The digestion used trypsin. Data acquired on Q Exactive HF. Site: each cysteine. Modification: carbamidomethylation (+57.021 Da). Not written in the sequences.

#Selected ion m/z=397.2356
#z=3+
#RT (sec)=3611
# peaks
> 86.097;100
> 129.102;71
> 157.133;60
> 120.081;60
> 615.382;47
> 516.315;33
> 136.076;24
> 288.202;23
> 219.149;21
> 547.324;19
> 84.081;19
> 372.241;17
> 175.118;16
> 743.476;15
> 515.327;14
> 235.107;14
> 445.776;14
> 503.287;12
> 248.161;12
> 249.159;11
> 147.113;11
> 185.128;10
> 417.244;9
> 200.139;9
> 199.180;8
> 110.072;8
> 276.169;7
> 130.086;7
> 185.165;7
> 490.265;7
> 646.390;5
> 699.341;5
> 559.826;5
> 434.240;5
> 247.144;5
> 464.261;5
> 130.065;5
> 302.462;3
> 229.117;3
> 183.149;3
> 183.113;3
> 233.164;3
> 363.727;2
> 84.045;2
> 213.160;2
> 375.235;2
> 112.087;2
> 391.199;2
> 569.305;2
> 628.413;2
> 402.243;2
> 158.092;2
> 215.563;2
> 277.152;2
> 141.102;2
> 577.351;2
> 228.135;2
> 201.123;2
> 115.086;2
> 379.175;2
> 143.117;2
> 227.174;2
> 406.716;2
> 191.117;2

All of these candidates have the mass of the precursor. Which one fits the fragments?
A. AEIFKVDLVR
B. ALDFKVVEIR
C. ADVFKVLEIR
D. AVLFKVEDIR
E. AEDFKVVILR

Answer: B, ALDFKVVEIR. Count the b and y ions that match: 2 for A, 11 for B, 4 for C, 3 for D and 3 for E.

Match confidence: 0.99
Peak annotations: 86.097 (Imm-L/I), 157.133 (a_2+), 120.081 (Imm-F), 615.382 (y_5+), 516.315 (y_4+), 288.202 (y_2+), 84.081 (Imm-K-NH3), 372.241 (y_6++), 175.118 (y_1+), 743.476 (y_6+), 445.776 (y_7++), 503.287 (y_8++), 185.128 (b_2+), 417.244 (y_3+), 276.169 (internal FK), 490.265 (internal DFKV), 559.826 (y_9++), 229.117 (internal LD), 363.727 (y_6-NH3++), 84.045 (Imm-E-H2O), 112.087 (Imm-R-NH3), 391.199 (internal DFK), 158.092 (y_1-NH3+), 201.123 (internal LD-CO)